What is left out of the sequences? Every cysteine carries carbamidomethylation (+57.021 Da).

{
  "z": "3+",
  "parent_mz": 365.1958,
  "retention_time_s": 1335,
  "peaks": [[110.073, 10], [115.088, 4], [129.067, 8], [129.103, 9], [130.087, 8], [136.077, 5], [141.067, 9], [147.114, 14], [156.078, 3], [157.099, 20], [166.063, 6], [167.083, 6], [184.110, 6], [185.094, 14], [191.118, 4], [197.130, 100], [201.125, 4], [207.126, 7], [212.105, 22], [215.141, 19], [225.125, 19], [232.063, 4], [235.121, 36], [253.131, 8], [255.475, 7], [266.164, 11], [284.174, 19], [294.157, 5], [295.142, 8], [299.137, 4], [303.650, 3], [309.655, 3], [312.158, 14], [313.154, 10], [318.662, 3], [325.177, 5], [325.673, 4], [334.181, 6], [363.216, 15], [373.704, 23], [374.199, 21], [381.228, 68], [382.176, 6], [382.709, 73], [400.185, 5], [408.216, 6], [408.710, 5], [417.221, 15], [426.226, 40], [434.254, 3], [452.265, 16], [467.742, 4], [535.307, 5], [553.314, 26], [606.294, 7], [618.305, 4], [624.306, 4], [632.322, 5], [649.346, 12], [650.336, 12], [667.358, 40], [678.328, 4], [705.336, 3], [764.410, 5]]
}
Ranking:
- ELSPNTAPHK - 99%
PTMs: none; Monoisotopic mass: 1092.5564 Da; Precursor mass error: +8.4 ppm; Bond coverage: 8 of 9; Organism: Homo sapiens
Peak annotations: 110.07 [imm H], 129.10 [y1-H2O], 130.09 [y1-NH3], 147.11 [y1], 157.10 [internal SP-CO], 167.08 [internal SP-H2O], 184.11 [internal PN-CO], 185.09 [internal SP], 191.12 [y3++], 201.13 [internal LS], 207.13 [internal PH-CO], 212.11 [internal PN], 215.14 [a2], 225.13 [b2-H2O], 235.12 [internal PH], 255.48 [y7+++], 266.16 [y2-H2O], 284.17 [y2], 295.14 [internal PNT-H2O], 299.14 [internal SPN], 312.16 [b3-H2O], 313.15 [internal PNT], 325.18 [y6-H2O++], 325.67 [y6-NH3++], 334.18 [y6++], 363.22 [y3-H2O], 373.70 [y7-H2O++], 374.20 [y7-NH3++], 381.23 [y3], 382.71 [y7++], 400.19 [internal SPNT], 417.22 [y8-H2O++], 426.23 [y8++], 434.25 [y4-H2O], 452.27 [y4], 535.31 [y5-H2O], 553.31 [y5], 618.31 [internal PNTAPH], 624.31 [b6-H2O], 649.35 [y6-H2O], 650.34 [y6-NH3], 667.36 [y6], 764.41 [y7]

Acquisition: The sample comes from Homo sapiens. Ion dissociation was performed by HCD.